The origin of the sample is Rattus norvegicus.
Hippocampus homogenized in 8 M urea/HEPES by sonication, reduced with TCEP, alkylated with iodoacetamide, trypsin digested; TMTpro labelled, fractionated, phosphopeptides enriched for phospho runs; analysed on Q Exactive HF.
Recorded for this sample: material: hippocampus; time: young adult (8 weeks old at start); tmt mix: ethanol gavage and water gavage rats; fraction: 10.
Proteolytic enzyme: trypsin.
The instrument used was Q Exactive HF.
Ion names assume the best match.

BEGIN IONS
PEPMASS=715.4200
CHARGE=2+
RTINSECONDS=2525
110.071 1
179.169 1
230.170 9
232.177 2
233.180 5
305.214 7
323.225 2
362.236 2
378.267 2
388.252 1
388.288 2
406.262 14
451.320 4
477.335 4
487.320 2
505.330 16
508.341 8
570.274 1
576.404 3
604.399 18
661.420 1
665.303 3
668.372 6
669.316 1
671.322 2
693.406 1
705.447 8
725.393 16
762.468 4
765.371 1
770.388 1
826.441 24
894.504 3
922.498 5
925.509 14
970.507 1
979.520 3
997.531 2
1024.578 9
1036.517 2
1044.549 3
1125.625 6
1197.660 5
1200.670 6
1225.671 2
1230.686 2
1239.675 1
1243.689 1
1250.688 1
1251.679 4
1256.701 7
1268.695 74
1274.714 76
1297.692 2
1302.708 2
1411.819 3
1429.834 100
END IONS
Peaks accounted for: 451.320 (y1), 508.341 (y2), 668.372 (y3), 725.393 (y4), 826.441 (y5), 925.509 (y6), 1024.578 (y7), 406.262 (b1), 505.330 (b2), 604.399 (b3), 705.447 (b4), 762.468 (b5), 922.498 (b6), 979.520 (b7), 487.320 (b2-H2O), 378.267 (a1), 477.335 (a2), 576.404 (a3), 894.504 (a6), 1429.834 (parent), 305.214 (tag ion)
Putative IDs:
- [TMTpro]-TVVTGC[Carbamidomethyl]GK[TMTpro] - very strong
Theoretical neutral mass: 1428.8256 Da
Mass error: -0.1 ppm
Intensity explained: 53%
Bonds covered: 7 of 7
Organism: Rattus norvegicus
Precursor neutral mass: 1428.825 Da
Order not shown by the fragments: none